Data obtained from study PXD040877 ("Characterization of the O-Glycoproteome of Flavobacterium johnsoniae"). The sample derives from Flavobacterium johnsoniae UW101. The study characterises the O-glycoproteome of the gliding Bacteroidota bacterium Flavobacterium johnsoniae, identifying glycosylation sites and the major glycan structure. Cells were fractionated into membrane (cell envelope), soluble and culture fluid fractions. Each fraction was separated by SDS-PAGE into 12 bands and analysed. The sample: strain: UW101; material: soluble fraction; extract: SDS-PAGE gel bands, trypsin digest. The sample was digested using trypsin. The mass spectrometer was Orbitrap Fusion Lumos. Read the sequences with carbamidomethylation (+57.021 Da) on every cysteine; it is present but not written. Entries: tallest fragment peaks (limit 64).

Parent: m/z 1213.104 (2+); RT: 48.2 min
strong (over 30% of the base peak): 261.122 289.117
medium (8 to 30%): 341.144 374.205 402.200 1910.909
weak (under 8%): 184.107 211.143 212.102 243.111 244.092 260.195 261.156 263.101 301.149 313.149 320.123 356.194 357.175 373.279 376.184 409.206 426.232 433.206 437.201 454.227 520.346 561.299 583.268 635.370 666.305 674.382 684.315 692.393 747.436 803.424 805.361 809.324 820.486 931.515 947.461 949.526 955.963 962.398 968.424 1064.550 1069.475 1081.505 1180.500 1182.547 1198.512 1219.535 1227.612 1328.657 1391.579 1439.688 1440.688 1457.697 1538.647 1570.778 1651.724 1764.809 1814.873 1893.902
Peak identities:
260.195 → y2 +IK
373.279 → y3 +L
520.346 → y4 +F
635.370 → y5 +D
692.393 → y6 +G
820.486 → y7 +K
949.526 → y8 +E
1064.550 → y9 +D
1227.612 → y10 +Y
1328.657 → y11 +T
1457.697 → y12 +E
1570.778 → y13 +L
1910.909 → y16 +PNE
955.963 → y16++
289.117 → b2 +[Delta:H(2)C(2)]-DF
402.200 → b3 +I
674.382 → y6-H2O
931.515 → y8-H2O
1439.688 → y12-H2O
1440.688 → y12-NH3
1893.902 → y16-NH3
947.461 → y16-NH3++
261.122 → a2
374.205 → a3
184.107 → int. PN-CO
211.143 → int. LP
212.102 → int. PN
244.092 → int. NE
261.156 → int. FI
263.101 → int. DF
301.149 → int. KGD
320.123 → int. GDF
341.144 → int. PNE
357.175 → int. NEL
376.184 → int. DFL
433.206 → int. GDFL
454.227 → int. LPNE
583.268 → int. PNELE
684.315 → int. PNELET
Interpretation: [Delta:H(2)C(2)]-DFILPNELETYDEKGDFLIK
Estimated probability: 0.85
Could also be: none
Modified residues: an acetaldehyde adduct on the N-terminus; Monoisotopic mass: 2424.2101 Da; Neutral mass: 2424.193 Da; Order not shown by the fragments: D1-F2, P5-E7, I19-K20